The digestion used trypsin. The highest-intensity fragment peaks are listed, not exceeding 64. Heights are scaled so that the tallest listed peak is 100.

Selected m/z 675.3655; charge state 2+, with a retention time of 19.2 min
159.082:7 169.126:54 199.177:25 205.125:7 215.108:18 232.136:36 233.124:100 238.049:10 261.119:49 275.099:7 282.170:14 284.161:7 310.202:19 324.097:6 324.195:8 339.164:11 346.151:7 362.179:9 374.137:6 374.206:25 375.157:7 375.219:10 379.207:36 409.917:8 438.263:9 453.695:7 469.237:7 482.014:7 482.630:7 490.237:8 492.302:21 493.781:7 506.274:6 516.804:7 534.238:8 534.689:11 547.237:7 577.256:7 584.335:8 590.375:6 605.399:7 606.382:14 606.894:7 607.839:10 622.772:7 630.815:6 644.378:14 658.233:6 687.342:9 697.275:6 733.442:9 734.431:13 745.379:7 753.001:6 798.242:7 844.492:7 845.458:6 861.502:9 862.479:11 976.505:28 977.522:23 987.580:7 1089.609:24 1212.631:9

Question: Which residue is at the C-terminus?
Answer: R = arginine.

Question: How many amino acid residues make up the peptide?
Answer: The peptide is 11 residues long.

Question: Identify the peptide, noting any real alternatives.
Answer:
#1 M(ox)LLDQQLLFGR, probability 99%

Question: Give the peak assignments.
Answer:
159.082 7 unknown
169.126 54 unknown
199.177 25 unknown
205.125 7 unknown
215.108 18 unknown
232.136 36 y_2
233.124 100 unknown
238.049 10 unknown
261.119 49 unknown
275.099 7 unknown
282.170 14 unknown
284.161 7 unknown
310.202 19 unknown
324.097 6 unknown
324.195 8 unknown
339.164 11 unknown
346.151 7 unknown
362.179 9 y_3-NH3
374.137 6 unknown
374.206 25 b_3
375.157 7 unknown
375.219 10 unknown
379.207 36 y_3
409.917 8 unknown
438.263 9 unknown
453.695 7 unknown
469.237 7 unknown
482.014 7 unknown
482.630 7 unknown
490.237 8 unknown
492.302 21 y_4
493.781 7 unknown
506.274 6 unknown
516.804 7 unknown
534.238 8 unknown
534.689 11 unknown
547.237 7 unknown
577.256 7 unknown
584.335 8 unknown
590.375 6 unknown
605.399 7 unknown
606.382 14 unknown
606.894 7 unknown
607.839 10 unknown
622.772 7 unknown
630.815 6 unknown
644.378 14 unknown
658.233 6 unknown
687.342 9 unknown
697.275 6 unknown
733.442 9 y_6
734.431 13 unknown
745.379 7 unknown
753.001 6 unknown
798.242 7 unknown
844.492 7 unknown
845.458 6 unknown
861.502 9 y_7
862.479 11 unknown
976.505 28 y_8
977.522 23 unknown
987.580 7 unknown
1089.609 24 y_9
1212.631 9 unknown